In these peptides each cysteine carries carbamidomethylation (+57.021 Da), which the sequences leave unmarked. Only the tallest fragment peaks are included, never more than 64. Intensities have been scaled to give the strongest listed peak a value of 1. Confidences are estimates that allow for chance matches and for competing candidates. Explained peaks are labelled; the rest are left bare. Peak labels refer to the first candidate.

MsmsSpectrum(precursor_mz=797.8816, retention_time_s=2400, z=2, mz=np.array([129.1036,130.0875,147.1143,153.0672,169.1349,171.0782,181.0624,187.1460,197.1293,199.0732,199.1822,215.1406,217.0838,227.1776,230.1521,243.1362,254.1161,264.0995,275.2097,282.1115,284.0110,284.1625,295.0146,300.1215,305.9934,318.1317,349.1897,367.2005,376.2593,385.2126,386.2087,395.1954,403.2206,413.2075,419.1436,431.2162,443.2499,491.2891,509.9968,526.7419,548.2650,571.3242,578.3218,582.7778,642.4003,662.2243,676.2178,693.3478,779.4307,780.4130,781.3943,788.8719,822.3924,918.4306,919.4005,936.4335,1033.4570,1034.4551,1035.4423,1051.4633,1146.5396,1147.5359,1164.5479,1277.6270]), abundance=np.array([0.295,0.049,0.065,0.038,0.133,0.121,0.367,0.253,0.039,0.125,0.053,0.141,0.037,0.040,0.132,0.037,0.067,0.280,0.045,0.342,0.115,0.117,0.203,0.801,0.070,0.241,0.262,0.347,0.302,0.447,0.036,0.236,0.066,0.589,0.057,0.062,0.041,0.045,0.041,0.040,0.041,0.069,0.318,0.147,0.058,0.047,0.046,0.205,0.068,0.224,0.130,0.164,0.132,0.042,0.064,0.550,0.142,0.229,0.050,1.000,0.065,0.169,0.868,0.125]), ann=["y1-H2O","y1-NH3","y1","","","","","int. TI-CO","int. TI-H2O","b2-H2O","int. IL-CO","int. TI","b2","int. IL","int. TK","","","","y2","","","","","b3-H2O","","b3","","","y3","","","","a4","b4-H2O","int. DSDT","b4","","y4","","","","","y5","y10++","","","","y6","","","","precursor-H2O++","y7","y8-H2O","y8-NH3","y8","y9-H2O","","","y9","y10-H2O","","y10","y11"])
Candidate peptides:
* ESTILDNEDSDTKK (confidence 99%)
Formula: C64H107N17O30 | Precursor error: +7.3 ppm | Intensity explained: 62% | Bonds covered: 12 of 13 | Species: Homo sapiens | Observed mass: 1593.749 Da | Residues the ladder does not order: E1-S2

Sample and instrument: Organism of origin: Homo sapiens. The spectra were recorded with HCD fragmentation.